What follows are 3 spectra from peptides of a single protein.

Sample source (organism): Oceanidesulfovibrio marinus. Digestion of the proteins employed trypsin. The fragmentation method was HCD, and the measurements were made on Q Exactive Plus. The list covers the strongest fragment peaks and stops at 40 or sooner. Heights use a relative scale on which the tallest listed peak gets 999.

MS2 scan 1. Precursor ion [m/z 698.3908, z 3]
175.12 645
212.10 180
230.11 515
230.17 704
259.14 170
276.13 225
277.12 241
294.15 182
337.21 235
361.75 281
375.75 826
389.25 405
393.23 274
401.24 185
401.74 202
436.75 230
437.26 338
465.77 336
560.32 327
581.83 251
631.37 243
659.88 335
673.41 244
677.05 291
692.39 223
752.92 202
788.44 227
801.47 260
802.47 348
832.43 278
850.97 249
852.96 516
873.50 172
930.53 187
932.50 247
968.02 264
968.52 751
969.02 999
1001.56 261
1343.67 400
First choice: [TMT6plex]-YK[TMT6plex]PGGGGSVGWAELTR
ID confidence: high, 99%
Peak assignments: 175.12 = y1+, 212.10 = int PGG, 230.17 = cleaved tag, 259.14 = y2-NH3+, 375.75 = b2++, 389.25 = y3+, 393.23 = b1+, 581.83 = b8++, 631.37 = b9++, 659.88 = b10++, 692.39 = precursor-H2O+++, 752.92 = b11++, 788.44 = b12++, 832.43 = y7+, 850.97 = y15++, 852.96 = b13++, 1343.67 = y14+

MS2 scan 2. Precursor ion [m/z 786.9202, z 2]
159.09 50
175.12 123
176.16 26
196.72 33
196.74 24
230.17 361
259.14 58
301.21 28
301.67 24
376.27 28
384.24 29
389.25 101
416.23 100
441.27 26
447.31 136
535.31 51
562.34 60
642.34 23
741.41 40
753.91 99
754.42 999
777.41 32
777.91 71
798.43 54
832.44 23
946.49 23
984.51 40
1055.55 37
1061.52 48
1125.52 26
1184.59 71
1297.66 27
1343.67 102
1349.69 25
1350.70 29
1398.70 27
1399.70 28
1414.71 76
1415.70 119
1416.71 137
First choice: [TMT6plex]-PGGGGSVGWAELTR
ID confidence: high, 99%
Peak assignments: 159.09 = immonium W, 175.12 = y1+, 230.17 = cleaved tag, 259.14 = y2-NH3+, 384.24 = b2+, 389.25 = y3+, 441.27 = b3+, 642.34 = b6+, 741.41 = b7+, 777.91 = precursor-H2O++, 798.43 = b8+, 832.44 = y7+, 984.51 = b9+, 1055.55 = b10+, 1184.59 = b11+, 1297.66 = b12+

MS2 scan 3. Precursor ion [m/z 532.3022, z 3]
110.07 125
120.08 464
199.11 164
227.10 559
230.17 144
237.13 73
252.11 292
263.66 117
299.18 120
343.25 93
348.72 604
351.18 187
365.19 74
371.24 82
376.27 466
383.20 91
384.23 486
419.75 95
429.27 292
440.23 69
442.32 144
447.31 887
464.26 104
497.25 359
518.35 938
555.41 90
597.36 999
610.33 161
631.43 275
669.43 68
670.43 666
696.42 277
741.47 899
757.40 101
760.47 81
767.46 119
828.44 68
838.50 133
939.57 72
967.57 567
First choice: [TMT6plex]-GAAPAVAAFLGGHVQ
ID confidence: high, 99%
Peak assignments: 110.07 = immonium H, 120.08 = immonium F, 230.17 = cleaved tag, 252.11 = int GGH, 351.18 = int GGHV, 365.19 = y3-H2O+, 383.20 = y3+, 429.27 = b3+, 440.23 = y4+, 497.25 = y5+, 597.36 = b5+, 610.33 = y6+, 696.42 = b6+, 757.40 = y7+, 767.46 = b7+, 828.44 = y8+, 838.50 = b8+

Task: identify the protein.
Tripartite tricarboxylate transporter substrate binding protein (DQK91_02530, A0A6P1ZLY3).

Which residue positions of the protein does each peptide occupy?
YKPGGGGSVGWAELTR (66-81), PGGGGSVGWAELTR (68-81), GAAPAVAAFLGGHVQ (185-199).

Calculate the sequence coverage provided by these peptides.
Sequence coverage is 10% (31 of 316 residues).